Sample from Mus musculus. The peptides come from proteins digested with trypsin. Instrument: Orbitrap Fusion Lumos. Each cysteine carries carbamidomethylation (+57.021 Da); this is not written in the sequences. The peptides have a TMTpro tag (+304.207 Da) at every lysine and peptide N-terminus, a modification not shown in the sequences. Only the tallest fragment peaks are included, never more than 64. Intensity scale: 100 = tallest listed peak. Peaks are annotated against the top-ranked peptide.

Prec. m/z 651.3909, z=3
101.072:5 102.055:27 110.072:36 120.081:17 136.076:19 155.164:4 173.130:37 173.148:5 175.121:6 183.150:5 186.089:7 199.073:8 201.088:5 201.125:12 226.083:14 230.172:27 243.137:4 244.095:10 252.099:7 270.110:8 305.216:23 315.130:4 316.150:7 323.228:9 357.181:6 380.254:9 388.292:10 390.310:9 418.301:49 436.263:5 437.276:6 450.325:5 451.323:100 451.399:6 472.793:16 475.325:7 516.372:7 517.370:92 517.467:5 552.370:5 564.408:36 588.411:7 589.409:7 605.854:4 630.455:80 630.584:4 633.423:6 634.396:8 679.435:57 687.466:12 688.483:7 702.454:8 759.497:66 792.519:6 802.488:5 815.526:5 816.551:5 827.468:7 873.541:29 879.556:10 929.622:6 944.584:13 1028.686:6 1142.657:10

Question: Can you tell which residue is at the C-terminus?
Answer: Lysine (K)

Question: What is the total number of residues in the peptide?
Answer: The peptide has 12 residues.

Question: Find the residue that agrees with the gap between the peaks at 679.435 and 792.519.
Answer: Observed 113.084, residue mass 113.084, matched to leucine or isoleucine (L/I).

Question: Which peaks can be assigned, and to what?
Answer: y1+ +K 451.323, y2+ +L 564.408, y3+ +D 679.435, y4+ +I 792.519, y5+ +S 879.556, b1+ +I 418.301, b2+ +V 517.370, b3+ +I 630.455, b4+ +E 759.497, b5+ +N 873.541, b6+ +A 944.584, a1+ 390.310, internal SI-CO 173.130, internal NA 186.089, internal AE 201.088, internal SI 201.125, internal EN-H2O 226.083, internal IE 243.137, internal EN 244.095, internal ENA 315.130, internal SID 316.150, internal IEN 357.181, imm E 102.055, cleaved tag 305.216

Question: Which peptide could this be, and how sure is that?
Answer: IVIENAESIDLK [secure, 99%]

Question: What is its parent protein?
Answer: Ral GTPase-activating protein subunit alpha-1 (Ralgapa1, Q6GYP7), residues 33 to 44.

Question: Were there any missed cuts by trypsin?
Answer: None present.